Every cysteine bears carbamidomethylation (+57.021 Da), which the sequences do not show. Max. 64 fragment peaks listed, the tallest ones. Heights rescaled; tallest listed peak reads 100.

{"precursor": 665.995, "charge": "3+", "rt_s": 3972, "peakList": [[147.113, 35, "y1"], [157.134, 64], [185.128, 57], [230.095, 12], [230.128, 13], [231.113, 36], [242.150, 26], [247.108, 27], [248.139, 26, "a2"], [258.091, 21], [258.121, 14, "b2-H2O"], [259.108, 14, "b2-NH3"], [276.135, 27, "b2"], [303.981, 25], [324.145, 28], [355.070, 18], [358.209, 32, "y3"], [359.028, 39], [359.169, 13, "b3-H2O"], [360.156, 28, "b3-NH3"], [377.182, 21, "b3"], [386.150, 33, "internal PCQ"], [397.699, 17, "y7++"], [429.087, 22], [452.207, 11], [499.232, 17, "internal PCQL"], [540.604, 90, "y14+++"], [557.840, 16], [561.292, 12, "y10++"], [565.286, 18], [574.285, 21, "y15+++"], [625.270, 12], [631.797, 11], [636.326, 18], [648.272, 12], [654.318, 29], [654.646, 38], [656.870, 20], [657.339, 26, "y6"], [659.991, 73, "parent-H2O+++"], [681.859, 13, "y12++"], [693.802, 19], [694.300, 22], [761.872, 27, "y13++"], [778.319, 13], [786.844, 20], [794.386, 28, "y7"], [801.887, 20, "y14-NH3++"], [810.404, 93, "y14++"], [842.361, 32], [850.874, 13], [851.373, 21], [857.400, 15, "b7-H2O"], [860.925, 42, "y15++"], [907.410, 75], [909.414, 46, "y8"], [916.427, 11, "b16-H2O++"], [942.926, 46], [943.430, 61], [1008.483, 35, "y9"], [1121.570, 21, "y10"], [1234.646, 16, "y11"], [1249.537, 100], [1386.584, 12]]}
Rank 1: QFTPCQLLVDHANNPNK - confident
Modifications: only the fixed ones; Molecular formula: C86H134N26O27S; Calculated monoisotopic mass: 1994.9632 Da; Intensity explained: 46%; Bond coverage: 12 of 16; Neutral mass: 1994.963 Da; Order not shown by the fragments: Q1-F2, A12-N14, P15-N16

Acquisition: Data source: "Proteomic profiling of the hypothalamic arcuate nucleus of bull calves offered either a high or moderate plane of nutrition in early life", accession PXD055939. Derived from Bos taurus. Experimental condition: material: hypothalamic arcuate nucleus. Digestion was done with trypsin. Mass spectrometer: Q Exactive HF. Fragmentation method: HCD.